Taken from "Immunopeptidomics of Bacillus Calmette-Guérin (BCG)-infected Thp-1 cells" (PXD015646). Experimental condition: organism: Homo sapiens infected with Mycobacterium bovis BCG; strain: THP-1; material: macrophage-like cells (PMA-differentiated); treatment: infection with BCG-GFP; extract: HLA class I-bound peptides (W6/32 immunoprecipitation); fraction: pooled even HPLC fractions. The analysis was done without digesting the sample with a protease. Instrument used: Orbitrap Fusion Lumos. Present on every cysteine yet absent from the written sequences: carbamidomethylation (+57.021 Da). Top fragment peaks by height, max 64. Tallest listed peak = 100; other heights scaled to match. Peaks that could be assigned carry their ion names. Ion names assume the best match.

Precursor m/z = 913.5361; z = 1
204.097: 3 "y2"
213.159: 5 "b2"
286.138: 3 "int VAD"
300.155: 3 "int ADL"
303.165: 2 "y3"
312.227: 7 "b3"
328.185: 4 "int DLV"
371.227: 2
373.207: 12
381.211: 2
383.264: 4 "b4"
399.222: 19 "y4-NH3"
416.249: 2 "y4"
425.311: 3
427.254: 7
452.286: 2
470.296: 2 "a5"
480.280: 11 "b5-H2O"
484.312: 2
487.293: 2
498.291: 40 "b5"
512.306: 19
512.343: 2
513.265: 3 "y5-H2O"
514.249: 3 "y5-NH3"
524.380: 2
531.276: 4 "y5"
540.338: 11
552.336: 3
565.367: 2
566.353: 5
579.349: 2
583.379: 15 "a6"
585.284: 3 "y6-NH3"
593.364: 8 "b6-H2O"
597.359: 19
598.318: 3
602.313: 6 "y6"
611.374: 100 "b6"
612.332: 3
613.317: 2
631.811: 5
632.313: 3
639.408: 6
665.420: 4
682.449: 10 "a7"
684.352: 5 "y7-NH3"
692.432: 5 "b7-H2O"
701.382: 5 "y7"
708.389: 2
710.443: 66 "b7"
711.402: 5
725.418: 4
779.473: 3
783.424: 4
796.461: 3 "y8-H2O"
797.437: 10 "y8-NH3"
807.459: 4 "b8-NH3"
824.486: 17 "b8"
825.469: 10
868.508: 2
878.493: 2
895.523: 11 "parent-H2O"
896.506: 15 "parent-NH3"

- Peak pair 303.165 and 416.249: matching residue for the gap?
  Gap: 113.084 | Match: leucine or isoleucine (L/I) | Residue mass: 113.084

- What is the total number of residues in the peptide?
  Its length is 9 residues.

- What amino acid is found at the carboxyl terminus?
  Residue: alanine (A).

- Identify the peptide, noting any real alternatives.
  VLVADLVNA [0.99]

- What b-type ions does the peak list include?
  b2, b3, b4, b5, b6, b7 and b8.

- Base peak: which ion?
  The signal at m/z 611.374 corresponds to b6, namely the first 6 residues (VLVADL), charge 1+.

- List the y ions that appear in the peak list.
  y2, y3, y4, y5, y6 and y7.

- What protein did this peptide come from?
  E3 ubiquitin-protein ligase XIAP (XIAP, P98170, Homo sapiens), residues 409 to 417.